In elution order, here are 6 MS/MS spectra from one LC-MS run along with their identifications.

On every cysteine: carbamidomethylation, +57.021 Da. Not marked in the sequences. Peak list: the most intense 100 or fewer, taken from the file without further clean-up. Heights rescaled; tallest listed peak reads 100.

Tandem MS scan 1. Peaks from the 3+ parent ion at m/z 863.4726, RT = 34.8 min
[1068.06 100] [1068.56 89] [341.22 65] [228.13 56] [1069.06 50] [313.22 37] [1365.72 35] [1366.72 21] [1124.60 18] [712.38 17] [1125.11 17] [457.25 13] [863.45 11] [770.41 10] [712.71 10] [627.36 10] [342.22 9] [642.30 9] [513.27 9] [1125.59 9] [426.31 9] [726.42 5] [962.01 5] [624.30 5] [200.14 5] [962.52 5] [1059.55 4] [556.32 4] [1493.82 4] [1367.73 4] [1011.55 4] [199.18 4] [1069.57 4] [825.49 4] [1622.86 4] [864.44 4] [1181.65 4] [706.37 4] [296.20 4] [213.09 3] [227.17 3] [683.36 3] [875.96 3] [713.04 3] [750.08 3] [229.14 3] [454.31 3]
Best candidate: GGIIIPDTAKEKPQEGEVVAVGPGAR
Conf.: secure
Calculated mass: 2587.3970 Da | Cleavages seen: 14 of 25
Fragment annotation: 199.18 (internal II-28); 200.14 (a3); 213.09 (internal PD); 227.17 (internal II); 228.13 (b3); 229.14 (b3 isotope); 313.22 (a4); 341.22 (b4); 342.22 (b4 isotope); 426.31 (a5); 454.31 (b5); 457.25 (y5); 513.27 (internal PDTAK); 556.32 (y6); 627.36 (y7); 683.36 (y14^2+); 726.42 (y8); 825.49 (y9); 875.96 (y17^2+); 962.01 (y19^2+); 962.52 (y19^2+ isotope); 1011.55 (y11); 1059.55 (y21-17^2+); 1068.06 (y21^2+); 1068.56 (y21^2+ isotope); 1069.06 (y21^2+ 2nd isotope); 1069.57 (y21^2+ 3rd isotope); 1124.60 (y22^2+); 1125.11 (y22^2+ isotope); 1365.72 (y14); 1366.72 (y14 isotope); 1367.73 (y14 2nd isotope); 1493.82 (y15); 1622.86 (y16)

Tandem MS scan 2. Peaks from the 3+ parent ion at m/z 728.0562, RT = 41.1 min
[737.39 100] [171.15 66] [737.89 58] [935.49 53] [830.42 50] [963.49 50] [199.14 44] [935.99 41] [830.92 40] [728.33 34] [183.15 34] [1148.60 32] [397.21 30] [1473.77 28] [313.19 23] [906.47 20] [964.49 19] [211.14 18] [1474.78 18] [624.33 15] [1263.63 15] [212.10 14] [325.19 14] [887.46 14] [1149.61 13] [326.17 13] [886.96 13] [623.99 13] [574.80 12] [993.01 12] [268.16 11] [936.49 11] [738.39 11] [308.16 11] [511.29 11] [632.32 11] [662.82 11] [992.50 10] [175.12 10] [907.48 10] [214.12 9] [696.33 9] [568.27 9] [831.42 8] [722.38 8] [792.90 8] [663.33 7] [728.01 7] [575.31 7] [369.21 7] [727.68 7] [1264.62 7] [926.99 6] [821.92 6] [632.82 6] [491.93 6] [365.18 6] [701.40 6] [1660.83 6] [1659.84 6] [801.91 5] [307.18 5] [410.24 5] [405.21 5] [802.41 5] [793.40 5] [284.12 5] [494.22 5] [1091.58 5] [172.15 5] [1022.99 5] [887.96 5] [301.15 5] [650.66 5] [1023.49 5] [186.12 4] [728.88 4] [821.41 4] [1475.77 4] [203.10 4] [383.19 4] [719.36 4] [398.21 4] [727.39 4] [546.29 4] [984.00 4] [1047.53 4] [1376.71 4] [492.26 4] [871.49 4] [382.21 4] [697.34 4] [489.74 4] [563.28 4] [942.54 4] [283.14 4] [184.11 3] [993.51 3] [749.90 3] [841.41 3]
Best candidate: VVNPLGEPIDGKGPIQYTER
Conf.: secure
Calculated mass: 2181.1430 Da | Cleavages seen: 16 of 19
Fragment annotation: 171.15 (a2); 172.15 (a2 isotope); 175.12 (y1); 183.15 (internal PL-28); 184.11 (internal NP-28); 186.12 (internal GK); 199.14 (b2); 211.14 (internal PL); 212.10 (internal NP); 214.12 (internal VN); 268.16 (internal PLG); 284.12 (internal GEP); 301.15 (internal DGK); 313.19 (b3); 325.19 (internal NPL); 326.17 (internal PID); 382.21 (internal NPLG); 383.19 (internal PIDG); 397.21 (internal PLGE); 398.21 (internal PLGE isotope); 405.21 (y3); 410.24 (b4); 511.29 (internal PIDGK); 546.29 (y9^2+); 568.27 (y4); 574.80 (y10^2+); 575.31 (y10^2+ isotope); 623.99 (y17^3+); 624.33 (y17^3+ isotope); 632.32 (y11^2+); 632.82 (y11^2+ isotope); 696.33 (y5); 722.38 (parent-17^3+); 737.39 (y13^2+); 737.89 (y13^2+ isotope); 738.39 (y13^2+ 2nd isotope); 792.90 (y14-18^2+); 793.40 (y14-18^2+ isotope); 801.91 (y14^2+); 802.41 (y14^2+ isotope); 821.41 (y15-18^2+); 821.92 (y15-18^2+ isotope); 830.42 (y15^2+); 830.92 (y15^2+ isotope); 831.42 (y15^2+ 2nd isotope); 886.96 (y16^2+); 887.46 (y16^2+ isotope); 887.96 (y16^2+ 2nd isotope); 906.47 (y7); 935.49 (y17^2+); 935.99 (y17^2+ isotope); 936.49 (y17^2+ 2nd isotope); 963.49 (y8); 964.49 (y8 isotope); 984.00 (y18-17^2+); 992.50 (y18^2+); 993.01 (y18^2+ isotope); 993.51 (y18^2+ 2nd isotope); 1091.58 (b11); 1148.60 (y10); 1149.61 (y10 isotope); 1263.63 (y11); 1376.71 (y12); 1473.77 (y13); 1474.78 (y13 isotope); 1475.77 (y13 2nd isotope); 1659.84 (y15); 1660.83 (y15 isotope)

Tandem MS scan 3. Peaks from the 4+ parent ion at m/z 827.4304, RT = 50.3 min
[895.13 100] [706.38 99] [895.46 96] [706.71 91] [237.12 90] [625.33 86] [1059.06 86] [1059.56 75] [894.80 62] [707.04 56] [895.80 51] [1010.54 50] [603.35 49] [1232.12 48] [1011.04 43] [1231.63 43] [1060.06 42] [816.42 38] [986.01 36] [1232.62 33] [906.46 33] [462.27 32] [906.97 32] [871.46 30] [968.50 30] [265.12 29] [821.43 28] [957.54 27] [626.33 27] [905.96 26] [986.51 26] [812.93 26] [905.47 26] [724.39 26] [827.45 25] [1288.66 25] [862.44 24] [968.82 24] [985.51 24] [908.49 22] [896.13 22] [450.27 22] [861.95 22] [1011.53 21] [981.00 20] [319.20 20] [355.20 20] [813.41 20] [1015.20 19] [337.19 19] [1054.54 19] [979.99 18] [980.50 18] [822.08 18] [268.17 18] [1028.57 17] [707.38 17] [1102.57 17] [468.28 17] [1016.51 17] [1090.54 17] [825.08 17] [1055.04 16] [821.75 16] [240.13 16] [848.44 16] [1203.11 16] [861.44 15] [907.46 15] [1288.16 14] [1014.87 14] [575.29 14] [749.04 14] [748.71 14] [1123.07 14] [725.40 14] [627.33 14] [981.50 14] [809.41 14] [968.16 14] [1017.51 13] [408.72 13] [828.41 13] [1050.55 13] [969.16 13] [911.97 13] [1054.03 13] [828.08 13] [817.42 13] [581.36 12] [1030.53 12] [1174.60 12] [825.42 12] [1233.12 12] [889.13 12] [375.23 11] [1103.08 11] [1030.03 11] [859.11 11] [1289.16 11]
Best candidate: TYPLGSILGGGSSPPLNAPDRSPQKPWVDTAK
Conf.: probable
Calculated mass: 3305.7044 Da | Cleavages seen: 13 of 31
Fragment annotation: 237.12 (a2); 265.12 (b2); 268.17 (internal PLG); 319.20 (y3); 355.20 (internal PLGS); 408.72 (y7^2+); 468.28 (internal PLGSI); 581.36 (internal PLGSIL); 706.38 (y19^3+); 706.71 (y19^3+ isotope); 707.04 (y19^3+ 2nd isotope); 707.38 (y19^3+ 3rd isotope); 812.93 (y14^2+); 816.42 (y7); 817.42 (y7 isotope); 821.43 (y24^3+); 848.44 (y15^2+); 859.11 (y25^3+); 905.47 (y16^2+); 905.96 (y16^2+ isotope); 906.46 (y16^2+ 2nd isotope); 906.97 (y16^2+ 3rd isotope); 1010.54 (y18^2+); 1011.04 (y18^2+ isotope); 1014.87 (y30^3+); 1015.20 (y30^3+ isotope); 1050.55 (y19-17^2+); 1059.06 (y19^2+); 1059.56 (y19^2+ isotope); 1060.06 (y19^2+ 2nd isotope); 1102.57 (y20^2+); 1103.08 (y20^2+ isotope); 1174.60 (y22^2+); 1203.11 (y23^2+); 1231.63 (y24^2+); 1232.12 (y24^2+ isotope); 1232.62 (y24^2+ 2nd isotope); 1233.12 (y24^2+ 3rd isotope); 1288.16 (y25^2+); 1288.66 (y25^2+ isotope); 1289.16 (y25^2+ 2nd isotope)
Likely also present: ALEAELAGSPIPPVYK [z=2] - 603.35 (y5); 627.33 (b6); 957.54 (y9); 1028.57 (y10)

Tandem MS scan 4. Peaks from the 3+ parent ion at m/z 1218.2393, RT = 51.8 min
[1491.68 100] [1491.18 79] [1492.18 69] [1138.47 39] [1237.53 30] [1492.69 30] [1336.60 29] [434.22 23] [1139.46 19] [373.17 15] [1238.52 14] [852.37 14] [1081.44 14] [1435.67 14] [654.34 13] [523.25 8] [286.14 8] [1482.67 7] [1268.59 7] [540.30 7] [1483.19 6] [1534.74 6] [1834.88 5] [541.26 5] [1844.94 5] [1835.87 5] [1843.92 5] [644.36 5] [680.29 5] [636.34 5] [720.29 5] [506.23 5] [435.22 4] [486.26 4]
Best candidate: LSLGDSVPAYDSGELNAEGKDVVVVGGGDTAMDCVR
Conf.: probable
Calculated mass: 3651.7033 Da | Cleavages seen: 11 of 35
Fragment annotation: 286.14 (internal LGD); 373.17 (internal SLGD); 434.22 (y3); 435.22 (y3 isotope); 486.26 (b5); 654.34 (b7-18); 680.29 (y5); 852.37 (y7); 1081.44 (y10); 1237.53 (y12); 1238.52 (y12 isotope); 1336.60 (y13); 1435.67 (y14); 1482.67 (y29-17^2+); 1491.18 (y29^2+); 1491.68 (y29^2+ isotope); 1492.18 (y29^2+ 2nd isotope); 1492.69 (y29^2+ 3rd isotope); 1534.74 (y15); 1834.88 (y18); 1835.87 (y18 isotope)

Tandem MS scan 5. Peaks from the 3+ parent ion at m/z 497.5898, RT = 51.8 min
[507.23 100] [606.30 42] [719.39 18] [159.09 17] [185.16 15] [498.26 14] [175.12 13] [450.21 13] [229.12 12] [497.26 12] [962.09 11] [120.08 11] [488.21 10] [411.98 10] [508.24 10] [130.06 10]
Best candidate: SDIDEVILVGGMSR
Conf.: probable
Calculated mass: 1489.7446 Da | Cleavages seen: 5 of 13
Fragment annotation: 175.12 (y1); 229.12 (internal DI); 450.21 (y4); 507.23 (y5); 508.24 (y5 isotope); 606.30 (y6); 719.39 (y7)

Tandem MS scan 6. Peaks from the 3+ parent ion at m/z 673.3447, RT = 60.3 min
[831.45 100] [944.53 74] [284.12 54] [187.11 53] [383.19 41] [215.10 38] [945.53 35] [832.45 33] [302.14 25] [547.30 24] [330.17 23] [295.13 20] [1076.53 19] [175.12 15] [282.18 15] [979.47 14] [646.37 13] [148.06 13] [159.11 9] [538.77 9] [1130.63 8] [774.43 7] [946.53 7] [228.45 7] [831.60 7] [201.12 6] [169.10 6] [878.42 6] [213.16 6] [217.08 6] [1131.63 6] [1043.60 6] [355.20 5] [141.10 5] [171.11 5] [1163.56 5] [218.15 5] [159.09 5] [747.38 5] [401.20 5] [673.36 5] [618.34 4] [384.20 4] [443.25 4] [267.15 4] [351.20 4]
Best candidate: TDILMPALSPTMEEGTLAK
Conf.: secure
Calculated mass: 2017.0112 Da | Cleavages seen: 10 of 18
Fragment annotation: 201.12 (y2-17); 217.08 (b2); 218.15 (y2); 330.17 (b3); 443.25 (b4); 538.77 (y10^2+); 618.34 (y6); 747.38 (y7); 878.42 (y8); 979.47 (y9); 1076.53 (y10); 1163.56 (y11)
Likely also present: DVSVLGQVMQLR [z=2] - 175.12 (y1); 215.10 (b2); 302.14 (b3); 401.20 (b4); 547.30 (y4); 646.37 (y5); 774.43 (y6); 831.45 (y7); 944.53 (y8); 1043.60 (y9); 1130.63 (y10)

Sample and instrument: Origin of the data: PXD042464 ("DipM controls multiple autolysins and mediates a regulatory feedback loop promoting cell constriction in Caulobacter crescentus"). The sample analysed here came from Caulobacter vibrioides. Recorded for this sample: strain: NA1000 derivative; material: cells; extract: anti-FLAG co-immunoprecipitation after formaldehyde crosslinking. The proteins were cleaved with trypsin. Spectra from Q Exactive Plus, fragmentation method HCD.